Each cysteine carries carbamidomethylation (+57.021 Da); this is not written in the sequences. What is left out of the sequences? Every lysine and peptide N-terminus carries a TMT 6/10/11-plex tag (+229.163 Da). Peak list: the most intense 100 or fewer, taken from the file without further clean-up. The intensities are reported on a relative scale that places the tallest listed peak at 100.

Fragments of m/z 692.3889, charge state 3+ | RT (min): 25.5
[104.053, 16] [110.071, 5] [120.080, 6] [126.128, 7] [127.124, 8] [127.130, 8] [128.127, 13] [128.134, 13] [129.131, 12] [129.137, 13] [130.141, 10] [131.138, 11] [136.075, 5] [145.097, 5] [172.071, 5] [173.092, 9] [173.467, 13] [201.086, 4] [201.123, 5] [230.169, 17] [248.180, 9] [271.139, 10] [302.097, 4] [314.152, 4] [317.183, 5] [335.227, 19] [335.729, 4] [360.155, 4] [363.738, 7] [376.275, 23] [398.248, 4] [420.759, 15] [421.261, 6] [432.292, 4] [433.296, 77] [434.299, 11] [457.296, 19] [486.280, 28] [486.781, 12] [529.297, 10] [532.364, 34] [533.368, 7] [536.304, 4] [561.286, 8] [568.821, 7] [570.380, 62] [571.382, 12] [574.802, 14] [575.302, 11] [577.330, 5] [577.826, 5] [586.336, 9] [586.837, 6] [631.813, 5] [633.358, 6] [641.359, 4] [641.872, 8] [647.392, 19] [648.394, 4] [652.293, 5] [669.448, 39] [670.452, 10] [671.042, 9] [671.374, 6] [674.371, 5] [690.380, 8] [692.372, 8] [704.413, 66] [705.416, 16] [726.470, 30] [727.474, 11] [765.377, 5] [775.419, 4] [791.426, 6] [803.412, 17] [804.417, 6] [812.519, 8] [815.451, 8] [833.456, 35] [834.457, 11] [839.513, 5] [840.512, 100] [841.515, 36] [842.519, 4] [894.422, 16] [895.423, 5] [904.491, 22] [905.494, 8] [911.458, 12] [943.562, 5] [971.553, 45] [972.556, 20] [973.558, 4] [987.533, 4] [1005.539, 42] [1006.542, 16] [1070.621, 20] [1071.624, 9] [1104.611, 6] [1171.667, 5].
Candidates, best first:
- GAVIVGNMVTAEGDVGK (0.99)
PTMs: only the fixed ones | Molecular formula: C84[13C]8H157N21[15N]2O28S | Monoisotopic mass: 2074.1498 Da | Error: -2.4 ppm | Share of listed intensity explained: 74% | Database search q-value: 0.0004 | Organism: Chaetomium thermophilum | Residues the ladder does not order: G1-V3
Peak labels:
m/z 376.275: y1
m/z 433.296: y2
m/z 532.364: y3
m/z 647.392: y4
m/z 704.413: y5
m/z 833.456: y6
m/z 904.491: y7
m/z 1005.539: y8
m/z 1104.611: y9
m/z 457.296: b3
m/z 570.380: b4
m/z 669.448: b5
m/z 726.470: b6
m/z 840.512: b7
m/z 971.553: b8
m/z 1070.621: b9
m/z 1171.667: b10
m/z 815.451: y6-18
m/z 987.533: y8-18
m/z 812.519: a7
m/z 943.562: a8
m/z 145.097: int. TA-28
m/z 172.071: int. GN
m/z 173.092: int. TA
m/z 201.086: int. AE
m/z 201.123: int. VT
m/z 271.139: int. VGN
m/z 302.097: int. EGD
m/z 104.053: M immonium
m/z 230.169: whole tag
m/z 126.128: reporter ion
m/z 127.124: reporter ion
m/z 127.130: reporter ion
m/z 128.127: reporter ion
m/z 128.134: reporter ion
m/z 129.131: reporter ion
m/z 129.137: reporter ion
m/z 130.141: reporter ion
m/z 131.138: reporter ion
m/z 434.299: y2 isotope
m/z 533.368: y3 isotope
m/z 571.382: b4 isotope
m/z 648.394: y4 isotope
m/z 670.452: b5 isotope
m/z 705.416: y5 isotope
m/z 727.474: b6 isotope
m/z 834.457: y6 isotope
m/z 841.515: b7 isotope
m/z 842.519: b7 2nd isotope
m/z 905.494: y7 isotope
m/z 972.556: b8 isotope
m/z 973.558: b8 2nd isotope
m/z 1006.542: y8 isotope
m/z 1071.624: b9 isotope

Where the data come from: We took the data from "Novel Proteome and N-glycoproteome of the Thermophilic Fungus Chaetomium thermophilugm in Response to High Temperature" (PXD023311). The analysed material came from Thermochaetoides thermophila. Recorded for this sample: strain: CGMCC 3.17990; material: mycelium; medium: CCM medium; time: 3 days growth; temperature: 30, 50 and 55 °C mixed in one TMT set; fraction: 2. Proteolytic enzyme: trypsin. Fragmentation was carried out by HCD, with Q Exactive Plus as the instrument.